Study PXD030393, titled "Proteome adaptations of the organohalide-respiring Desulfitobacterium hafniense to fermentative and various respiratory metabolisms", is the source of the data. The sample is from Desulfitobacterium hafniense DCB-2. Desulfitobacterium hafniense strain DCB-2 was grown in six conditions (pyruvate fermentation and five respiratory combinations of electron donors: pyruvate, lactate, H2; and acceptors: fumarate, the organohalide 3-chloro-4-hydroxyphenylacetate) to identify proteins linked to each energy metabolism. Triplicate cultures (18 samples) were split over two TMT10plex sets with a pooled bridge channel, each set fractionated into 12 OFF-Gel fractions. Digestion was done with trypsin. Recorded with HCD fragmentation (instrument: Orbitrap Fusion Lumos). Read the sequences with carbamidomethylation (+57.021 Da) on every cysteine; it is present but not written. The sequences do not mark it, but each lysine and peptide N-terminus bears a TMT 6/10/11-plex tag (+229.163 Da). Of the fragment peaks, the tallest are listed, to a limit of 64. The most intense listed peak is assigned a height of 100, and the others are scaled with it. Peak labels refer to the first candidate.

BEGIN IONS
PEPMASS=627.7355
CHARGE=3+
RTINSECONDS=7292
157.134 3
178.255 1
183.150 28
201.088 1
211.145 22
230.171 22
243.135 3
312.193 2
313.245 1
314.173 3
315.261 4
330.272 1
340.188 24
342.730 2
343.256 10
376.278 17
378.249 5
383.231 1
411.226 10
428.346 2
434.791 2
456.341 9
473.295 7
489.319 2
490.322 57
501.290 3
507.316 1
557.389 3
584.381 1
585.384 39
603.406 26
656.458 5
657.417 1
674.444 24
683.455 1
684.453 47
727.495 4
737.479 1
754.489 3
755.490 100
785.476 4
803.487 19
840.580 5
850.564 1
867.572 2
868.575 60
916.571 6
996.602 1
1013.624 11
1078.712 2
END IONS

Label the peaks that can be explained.
y1+ +K 376.278
y2+ +N 490.322
y3+ +I 603.406
y4+ +A 674.444
y5+ +E 803.487
y6+ +L 916.571
y7+ +P 1013.624
y7++ 507.316
b1+ +L 343.256
b2+ +I 456.341
b3+ +E 585.384
b4+ +V 684.453
b5+ +A 755.490
b6+ +L 868.575
b8+ +PL 1078.712
y2-NH3+ 473.295
y4-NH3+ 657.417
y5-H2O+ 785.476
y7-NH3+ 996.602
b5-H2O+ 737.479
b6-H2O+ 850.564
a1+ 315.261
a2+ 428.346
a3+ 557.389
a4+ 656.458
a5+ 727.495
a6+ 840.580
internal LP-CO 183.150
internal EA 201.088
internal LP 211.145
internal IE 243.135
internal LEA 314.173
internal PLE 340.188
internal PLEA 411.226
cleaved tag 230.171

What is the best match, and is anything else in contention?
1. LIEVALPLEAINK, firm

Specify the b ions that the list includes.
b1, b2, b3, b4, b5, b6 and b8.

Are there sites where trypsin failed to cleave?
The peptide contains none.

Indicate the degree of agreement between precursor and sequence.
Theory gives m/z 627.7324; the error is then +5.0 ppm.

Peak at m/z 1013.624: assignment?
The peak at m/z 1013.624 belongs to y7+, i.e. the last 7 residues (PLEAINK), charge 1+.